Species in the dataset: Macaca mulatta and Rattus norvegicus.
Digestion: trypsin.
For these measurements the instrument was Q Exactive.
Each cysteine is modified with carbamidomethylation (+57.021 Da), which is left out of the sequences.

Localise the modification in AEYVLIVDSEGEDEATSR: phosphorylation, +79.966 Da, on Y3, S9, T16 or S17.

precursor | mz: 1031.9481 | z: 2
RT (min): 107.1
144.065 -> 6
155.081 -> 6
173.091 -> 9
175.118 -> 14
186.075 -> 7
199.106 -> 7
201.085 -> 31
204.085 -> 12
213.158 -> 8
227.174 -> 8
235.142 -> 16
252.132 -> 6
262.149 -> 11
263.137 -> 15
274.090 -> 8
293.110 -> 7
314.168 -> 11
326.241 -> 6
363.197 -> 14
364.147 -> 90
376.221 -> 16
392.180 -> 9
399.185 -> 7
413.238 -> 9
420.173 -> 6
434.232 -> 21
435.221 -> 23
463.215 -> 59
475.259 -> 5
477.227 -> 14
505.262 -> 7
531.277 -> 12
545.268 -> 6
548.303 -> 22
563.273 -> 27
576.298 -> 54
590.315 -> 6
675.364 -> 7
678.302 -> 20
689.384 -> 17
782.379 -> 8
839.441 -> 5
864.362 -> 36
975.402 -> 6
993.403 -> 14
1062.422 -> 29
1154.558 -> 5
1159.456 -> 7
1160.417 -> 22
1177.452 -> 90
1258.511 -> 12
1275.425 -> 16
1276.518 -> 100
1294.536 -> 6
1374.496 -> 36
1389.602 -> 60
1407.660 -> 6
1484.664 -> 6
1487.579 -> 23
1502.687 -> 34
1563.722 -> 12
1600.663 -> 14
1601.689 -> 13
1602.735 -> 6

The position is S9, as in AEYVLIVDS(ph)EGEDEATSR. For b3 at 364.147, b4 at 463.215 and b5 at 576.298, S9 gives a match and placement on Y3 gives none. There is a fit between y4 at 434.232, y5 at 563.273 and y8 at 864.362 and S9, and none between y4 at 434.232, y5 at 563.273 and y8 at 864.362 and T16. The ion evidence from y4 at 434.232, y5 at 563.273 and y8 at 864.362 matches a modified S9 and not a modification on S17.

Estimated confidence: 99%
Interpreted peaks:
173.09: a2
175.12: y1
201.09: b2
213.16: internal VL
227.17: internal LI
235.14: internal YV-CO
262.15: y2
263.14: internal YV
293.11: internal EY
326.24: internal VLI
363.20: y3
364.15: b3
376.22: internal YVL
392.18: internal EYV
434.23: y4
435.22: a4
463.22: b4
505.26: internal EYVL
545.27: y5-H2O
548.30: a5
563.27: y5
576.30: b5
678.30: y6
689.38: b6
864.36: y8
975.40: y9-H2O
993.40: y9
1062.42: y10-H3PO4
1177.45: y11-H3PO4
1275.43: y11
1276.52: y12-H3PO4
1374.50: y12
1389.60: y13-H3PO4
1487.58: y13
1502.69: y14-H3PO4
1600.66: y14